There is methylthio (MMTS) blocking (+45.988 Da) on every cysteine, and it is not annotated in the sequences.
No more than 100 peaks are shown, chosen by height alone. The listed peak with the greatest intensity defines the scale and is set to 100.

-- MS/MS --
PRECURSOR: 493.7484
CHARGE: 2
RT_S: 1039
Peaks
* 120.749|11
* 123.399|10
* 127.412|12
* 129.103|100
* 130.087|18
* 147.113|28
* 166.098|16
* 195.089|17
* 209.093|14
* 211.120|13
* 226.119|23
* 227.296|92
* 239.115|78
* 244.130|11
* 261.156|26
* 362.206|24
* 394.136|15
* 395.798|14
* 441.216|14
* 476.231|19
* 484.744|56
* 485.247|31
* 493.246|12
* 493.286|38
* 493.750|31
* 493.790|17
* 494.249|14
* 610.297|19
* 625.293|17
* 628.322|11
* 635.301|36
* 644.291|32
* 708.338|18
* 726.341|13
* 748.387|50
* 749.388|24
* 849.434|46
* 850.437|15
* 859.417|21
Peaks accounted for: 129.103 = y1-H2O | 130.087 = y1-NH3 | 147.113 = y1 | 211.120 = a2 | 239.115 = b2 | 244.130 = y2-NH3 | 261.156 = y2 | 362.206 = y3 | 484.744 = prec-H2O(2+) | 485.247 = prec-H2O(2+)+i | 493.750 = prec(2+) | 494.249 = prec(2+)+i | 625.293 = b6 | 635.301 = y6 | 708.338 = b7-H2O | 726.341 = b7 | 748.387 = y7 | 749.388 = y7+i | 849.434 = y8 | 850.437 = y8+i
Peptide: HTIGSETNK (99%)
Chemical formula: C40H67N13O16; Calculated mass: 985.4829 Da; Mass error: -0.6 ppm; Bonds covered: 6 of 8; Observed mass: 985.482 Da; Stretches of unproven order: G4-E6

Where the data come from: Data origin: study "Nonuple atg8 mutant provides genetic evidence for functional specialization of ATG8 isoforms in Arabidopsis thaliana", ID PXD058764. The sample was sourced from Arabidopsis thaliana. Sample conditions: strain: Col-0; material: seedlings, 7-day-old; extract: streptavidin pull-down of biotinylated proteins, on-bead trypsin digest. Digestion of the proteins employed trypsin. Acquired on Orbitrap Exploris 480 with HCD.